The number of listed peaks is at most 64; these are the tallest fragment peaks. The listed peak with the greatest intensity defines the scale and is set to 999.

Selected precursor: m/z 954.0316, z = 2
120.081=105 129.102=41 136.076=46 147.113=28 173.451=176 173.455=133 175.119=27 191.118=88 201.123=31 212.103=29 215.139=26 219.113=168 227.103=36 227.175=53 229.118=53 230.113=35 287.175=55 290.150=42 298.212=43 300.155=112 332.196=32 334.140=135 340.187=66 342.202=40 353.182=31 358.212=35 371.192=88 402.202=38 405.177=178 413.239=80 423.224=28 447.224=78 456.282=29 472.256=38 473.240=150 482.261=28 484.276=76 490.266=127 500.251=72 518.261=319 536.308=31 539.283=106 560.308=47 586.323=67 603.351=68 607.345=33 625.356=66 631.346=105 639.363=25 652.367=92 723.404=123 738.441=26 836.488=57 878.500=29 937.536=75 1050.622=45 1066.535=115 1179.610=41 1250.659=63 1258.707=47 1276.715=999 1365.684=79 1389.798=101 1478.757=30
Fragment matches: y1 147.113; y4 482.261; y5 539.283; y6 652.367; y7 723.404; y8 836.488; y9 937.536; y10 1050.622; y12 1276.715; y13 1389.798; b2 219.113; b3 290.150; b4 405.177; b5 518.261; b6 631.346; y1-H2O 129.102; y12-H2O 1258.707; b5-H2O 500.251; a2 191.118; a5 490.266; a6 603.351; DL-CO internal 201.123; LT internal 215.139; PE internal 227.103; LL internal 227.175; DL internal 229.118; IAL internal 298.212; ADL internal 300.155; FAD internal 334.140; LPE internal 340.187; DLL internal 342.202; ADLL internal 413.239; FADL internal 447.224; PELTIA internal 625.356; imm(F) 120.081
Suggested sequence: AFADLLPELTIALGTFSK (0.99)
Modified residues: none
Calculated mass: 1906.0452 Da
Matched intensity: 70%
Bond coverage: 13 of 17
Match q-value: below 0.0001
Protein match: Aspartate aminotransferase family protein (SMUL_2283, A0AA86AMM7)
Protein positions: 213-230
Organism: Sulfurospirillum multivorans
Measured neutral mass: 1906.049 Da
Residues the ladder does not order: A1-F2, P7-E8, T15-S17

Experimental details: The study's record names Sulfurospirillum multivorans and Sulfurospirillum cavolei NBRC 109482. Sample details: material: cells; extract: crude extract, short SDS gel cleanup. The enzyme used for digestion was trypsin. Measured on Orbitrap Fusion (HCD).